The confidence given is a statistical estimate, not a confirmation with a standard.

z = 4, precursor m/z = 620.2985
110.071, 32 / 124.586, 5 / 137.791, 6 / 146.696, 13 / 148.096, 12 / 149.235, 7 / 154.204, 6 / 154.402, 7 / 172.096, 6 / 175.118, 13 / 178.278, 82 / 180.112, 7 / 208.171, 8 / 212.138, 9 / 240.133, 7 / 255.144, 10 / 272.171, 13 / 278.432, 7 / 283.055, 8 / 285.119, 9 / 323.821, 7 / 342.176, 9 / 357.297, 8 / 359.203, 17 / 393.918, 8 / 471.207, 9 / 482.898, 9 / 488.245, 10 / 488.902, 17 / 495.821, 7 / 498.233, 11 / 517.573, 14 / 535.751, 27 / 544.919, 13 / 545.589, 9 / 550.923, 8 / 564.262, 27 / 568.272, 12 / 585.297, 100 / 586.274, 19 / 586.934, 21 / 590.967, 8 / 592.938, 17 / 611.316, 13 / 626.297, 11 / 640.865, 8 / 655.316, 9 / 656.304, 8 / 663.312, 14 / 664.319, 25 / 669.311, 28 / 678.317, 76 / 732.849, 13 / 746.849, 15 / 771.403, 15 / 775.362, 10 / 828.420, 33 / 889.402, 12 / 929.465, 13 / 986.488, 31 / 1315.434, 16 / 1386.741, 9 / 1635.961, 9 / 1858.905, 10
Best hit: LDRDGNARGDTPSHGTGSVPESPR
Posterior probability: 99%
Next best: none
PTMs: none | Chemical formula: C99H160N36O39 | Theoretical neutral mass: 2477.1643 Da | Bonds covered: 12 of 23 | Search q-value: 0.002 | Order not shown by the fragments: L1-D10, P12-S13, S18-V19
Peak identities:
* 110.071 = imm H
* 175.118 = y1
* 255.144 = y2-NH3
* 272.171 = y2
* 342.176 = y3-NH3
* 359.203 = y3
* 488.245 = y4
* 498.233 = b14+++
* 535.751 = b10++
* 550.923 = b16+++
* 568.272 = y5-NH3
* 585.297 = y5
* 586.274 = b11++
* 664.319 = b20+++
* 669.311 = b13-H2O++
* 678.317 = b13++
* 746.849 = b14++
* 771.403 = y7
* 775.362 = b15++
* 828.420 = y8
* 889.402 = b18-NH3++
* 929.465 = y9
* 986.488 = y10

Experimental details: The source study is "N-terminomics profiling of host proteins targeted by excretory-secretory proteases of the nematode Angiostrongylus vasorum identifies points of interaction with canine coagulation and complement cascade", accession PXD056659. Organisms in this study: Canis lupus familiaris and Angiostrongylus vasorum. Protein digestion was performed with trypsin. The instrument in this experiment was Orbitrap Fusion Lumos; ions were fragmented by HCD.